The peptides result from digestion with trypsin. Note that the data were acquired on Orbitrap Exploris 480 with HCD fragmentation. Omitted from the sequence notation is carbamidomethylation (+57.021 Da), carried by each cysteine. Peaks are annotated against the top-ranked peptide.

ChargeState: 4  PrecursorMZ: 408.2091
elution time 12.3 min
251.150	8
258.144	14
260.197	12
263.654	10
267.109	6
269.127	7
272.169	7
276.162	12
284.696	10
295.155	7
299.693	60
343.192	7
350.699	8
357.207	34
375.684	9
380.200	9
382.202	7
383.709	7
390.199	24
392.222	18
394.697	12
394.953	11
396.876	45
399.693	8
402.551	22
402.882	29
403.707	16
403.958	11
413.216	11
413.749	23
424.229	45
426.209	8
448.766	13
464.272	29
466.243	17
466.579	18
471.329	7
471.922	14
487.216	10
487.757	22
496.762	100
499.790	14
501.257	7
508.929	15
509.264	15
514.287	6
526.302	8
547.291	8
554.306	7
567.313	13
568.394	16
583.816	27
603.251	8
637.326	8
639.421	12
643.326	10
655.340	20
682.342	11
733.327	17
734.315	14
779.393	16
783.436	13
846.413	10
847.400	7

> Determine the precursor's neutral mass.
1628.807 Da, where the mass equals 4 times (m/z − 1.00728).

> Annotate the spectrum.
* 413.216 = y3 +HEK
* 526.302 = y4 +L
* 263.654 = y4^2
* 655.340 = y5 +E
* 783.436 = y6 +K
* 392.222 = y6^2
* 448.766 = y7^2 +I
* 514.287 = y8^2 +M
* 343.192 = y8^3
* 643.326 = y10^2 +EE
* 471.922 = y11^3 +K
* 603.251 = b5
* 734.315 = b6 +M
* 847.400 = b7 +I
* 258.144 = y2-H2O
* 509.264 = y4-NH3
* 637.326 = y5-H2O
* 383.709 = y6-NH3^2
* 403.707 = prec-H2O^4
* 403.958 = prec-NH3^4

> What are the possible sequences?
SEKEEMIKELHEK
Confidence: almost certain, 99%